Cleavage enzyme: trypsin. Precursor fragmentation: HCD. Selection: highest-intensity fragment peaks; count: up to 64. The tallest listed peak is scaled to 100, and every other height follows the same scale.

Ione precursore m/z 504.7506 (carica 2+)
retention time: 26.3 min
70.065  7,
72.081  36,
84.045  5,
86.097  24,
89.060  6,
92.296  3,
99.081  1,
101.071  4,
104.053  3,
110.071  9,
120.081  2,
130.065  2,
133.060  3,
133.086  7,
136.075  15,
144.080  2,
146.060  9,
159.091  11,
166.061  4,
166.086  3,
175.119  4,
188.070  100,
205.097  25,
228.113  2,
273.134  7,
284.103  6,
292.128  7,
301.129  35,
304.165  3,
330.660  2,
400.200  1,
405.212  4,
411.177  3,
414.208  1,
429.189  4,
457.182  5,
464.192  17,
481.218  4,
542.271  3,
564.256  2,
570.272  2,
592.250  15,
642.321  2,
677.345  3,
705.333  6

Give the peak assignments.
y1+ +W at 205.097, y2+ +V at 304.165, b2+ +YH at 301.129, b3+ +Y at 464.192, b4+ +Q at 592.250, b5+ +L at 705.333, a2+ at 273.134, a4+ at 564.256, int. YQ at 292.128, int. YQL at 405.212, int. HYQ at 429.189, int. HYQL at 542.271, imm V at 72.081, imm Q-NH3 at 84.045, imm L/I at 86.097, imm Q at 101.071, imm H at 110.071, imm Y at 136.075, imm W at 159.091

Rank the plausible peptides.
YHYQLVW (confident, 99%)